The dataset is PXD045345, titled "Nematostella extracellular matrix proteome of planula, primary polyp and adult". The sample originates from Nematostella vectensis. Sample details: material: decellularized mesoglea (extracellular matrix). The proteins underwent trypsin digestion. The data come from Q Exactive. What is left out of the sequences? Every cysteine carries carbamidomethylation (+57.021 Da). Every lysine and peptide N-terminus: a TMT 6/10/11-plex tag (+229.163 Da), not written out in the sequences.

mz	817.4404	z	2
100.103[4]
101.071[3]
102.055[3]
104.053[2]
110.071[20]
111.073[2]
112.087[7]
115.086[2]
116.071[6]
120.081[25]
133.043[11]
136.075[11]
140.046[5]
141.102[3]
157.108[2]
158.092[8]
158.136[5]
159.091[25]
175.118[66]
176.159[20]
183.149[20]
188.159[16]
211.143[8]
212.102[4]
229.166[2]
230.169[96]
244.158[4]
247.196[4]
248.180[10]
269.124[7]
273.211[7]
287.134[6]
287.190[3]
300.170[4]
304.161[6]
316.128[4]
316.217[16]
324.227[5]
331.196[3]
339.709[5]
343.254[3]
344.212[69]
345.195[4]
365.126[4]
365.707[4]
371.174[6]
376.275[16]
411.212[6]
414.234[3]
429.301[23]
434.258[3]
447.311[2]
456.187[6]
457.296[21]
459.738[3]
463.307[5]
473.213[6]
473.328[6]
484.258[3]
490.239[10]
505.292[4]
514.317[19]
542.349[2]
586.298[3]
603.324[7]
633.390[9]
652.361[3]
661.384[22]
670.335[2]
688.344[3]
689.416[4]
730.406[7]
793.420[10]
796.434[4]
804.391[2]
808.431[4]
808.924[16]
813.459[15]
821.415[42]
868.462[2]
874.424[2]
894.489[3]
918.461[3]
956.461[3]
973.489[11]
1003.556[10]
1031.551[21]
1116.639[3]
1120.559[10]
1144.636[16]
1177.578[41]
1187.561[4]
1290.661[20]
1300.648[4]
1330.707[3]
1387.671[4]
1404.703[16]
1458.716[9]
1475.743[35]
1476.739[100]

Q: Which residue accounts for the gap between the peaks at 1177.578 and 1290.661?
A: Peak-to-peak difference 113.083; matches leucine or isoleucine (L/I), residue mass 113.084.

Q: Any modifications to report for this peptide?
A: The answer is no.

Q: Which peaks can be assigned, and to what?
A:
* 102.055 = imm(E)
* 112.087 = imm(R-NH3)
* 120.081 = imm(F)
* 133.043 = imm(C(cam))
* 157.108 = y1-H2O
* 158.092 = y1-NH3
* 159.091 = imm(W)
* 175.118 = y1
* 183.149 = internal-PI-CO
* 211.143 = internal-PI
* 230.169 = tag ion
* 287.134 = y2-NH3
* 300.170 = internal-LW
* 304.161 = y2
* 316.128 = internal-WE
* 316.217 = a1
* 324.227 = internal-PIL
* 344.212 = b1
* 365.126 = internal-GFC
* 371.174 = internal-CPI
* 429.301 = a2
* 457.296 = b2
* 473.213 = y3-NH3
* 484.258 = internal-CPIL
* 490.239 = y3
* 514.317 = b3
* 586.298 = y4-NH3
* 603.324 = y4
* 633.390 = a4
* 661.384 = b4
* 793.420 = a5
* 796.434 = y6-NH3
* 804.391 = b5-NH3
* 808.431 = precursor-H2O(2+)
* 808.924 = precursor-NH3(2+)
* 813.459 = y6
* 821.415 = b5
* 918.461 = b6
* 956.461 = y7-NH3
* 973.489 = y7
* 1003.556 = a7
* 1031.551 = b7
* 1116.639 = a8
* 1120.559 = y8
* 1144.636 = b8
* 1177.578 = y9
* 1290.661 = y10
* 1330.707 = b9

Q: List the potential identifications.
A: NIGFCPILWER
P(correct): 0.99